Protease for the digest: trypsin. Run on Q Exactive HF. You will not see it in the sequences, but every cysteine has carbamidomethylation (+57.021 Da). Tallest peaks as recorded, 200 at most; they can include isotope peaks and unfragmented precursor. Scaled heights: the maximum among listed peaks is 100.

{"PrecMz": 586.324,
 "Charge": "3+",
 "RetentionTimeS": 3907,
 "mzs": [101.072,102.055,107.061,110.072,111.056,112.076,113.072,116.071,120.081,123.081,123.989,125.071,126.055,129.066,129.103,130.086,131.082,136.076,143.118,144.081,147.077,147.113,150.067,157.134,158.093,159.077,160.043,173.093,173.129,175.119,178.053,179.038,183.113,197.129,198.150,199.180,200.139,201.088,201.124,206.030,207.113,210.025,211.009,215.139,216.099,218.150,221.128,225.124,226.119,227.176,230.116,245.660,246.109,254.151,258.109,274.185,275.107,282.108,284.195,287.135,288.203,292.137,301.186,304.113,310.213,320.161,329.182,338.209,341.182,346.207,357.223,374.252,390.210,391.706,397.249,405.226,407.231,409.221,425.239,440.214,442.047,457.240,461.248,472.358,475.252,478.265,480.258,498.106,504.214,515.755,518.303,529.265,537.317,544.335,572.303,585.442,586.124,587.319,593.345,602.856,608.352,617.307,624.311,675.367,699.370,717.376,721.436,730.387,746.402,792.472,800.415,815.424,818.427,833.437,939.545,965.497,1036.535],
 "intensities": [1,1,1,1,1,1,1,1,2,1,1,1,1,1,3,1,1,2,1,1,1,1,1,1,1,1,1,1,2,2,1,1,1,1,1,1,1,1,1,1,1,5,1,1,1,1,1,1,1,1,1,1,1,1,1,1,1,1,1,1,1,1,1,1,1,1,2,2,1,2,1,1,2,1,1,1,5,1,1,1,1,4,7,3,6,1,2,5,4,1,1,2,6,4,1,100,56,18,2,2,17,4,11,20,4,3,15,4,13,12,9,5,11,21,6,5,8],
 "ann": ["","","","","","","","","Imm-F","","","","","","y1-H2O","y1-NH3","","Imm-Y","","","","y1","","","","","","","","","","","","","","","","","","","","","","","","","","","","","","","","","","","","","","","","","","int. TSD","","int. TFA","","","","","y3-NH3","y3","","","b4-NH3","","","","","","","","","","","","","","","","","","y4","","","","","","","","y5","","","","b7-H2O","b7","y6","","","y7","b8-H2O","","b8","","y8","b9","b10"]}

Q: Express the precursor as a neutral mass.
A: Multiplying (m/z − 1.00728) by 3 gives a neutral mass of 1755.950 Da.

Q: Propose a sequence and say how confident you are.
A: KLATSDTTFALAYARK (confidence 95%)

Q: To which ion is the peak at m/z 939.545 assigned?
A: Ion: y8. m/z: 939.545. Corresponds to the last 8 residues (FALAYARK), charge 1+.

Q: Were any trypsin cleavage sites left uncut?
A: 2, C-terminal to K1 and R15.

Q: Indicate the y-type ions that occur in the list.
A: y1, y3, y4, y5, y6, y7 and y8.